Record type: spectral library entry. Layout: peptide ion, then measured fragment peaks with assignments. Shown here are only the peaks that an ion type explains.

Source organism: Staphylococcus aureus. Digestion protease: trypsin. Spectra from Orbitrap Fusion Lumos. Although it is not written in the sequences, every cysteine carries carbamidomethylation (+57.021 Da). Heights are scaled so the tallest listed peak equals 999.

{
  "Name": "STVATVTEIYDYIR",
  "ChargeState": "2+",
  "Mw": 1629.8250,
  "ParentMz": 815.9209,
  "productMz": [1072.527, 1171.593, 1272.648, 1343.671, 270.144, 729.355, 842.442, 971.495, 451.264, 1325.683, 442.232, 175.119, 189.087, 171.075, 288.155, 173.092, 136.076],
  "rel": [999, 499, 480, 321, 263, 222, 182, 176, 165, 127, 85, 83, 64, 59, 52, 43, 39],
  "ann": ["y8", "y9", "y10", "y11", "b3-H2O", "y5", "y6", "y7", "y3", "y11-H2O", "b5-H2O", "y1", "b2", "b2-H2O", "b3", "internal AT", "imm. Y"]
}
Certainty: very high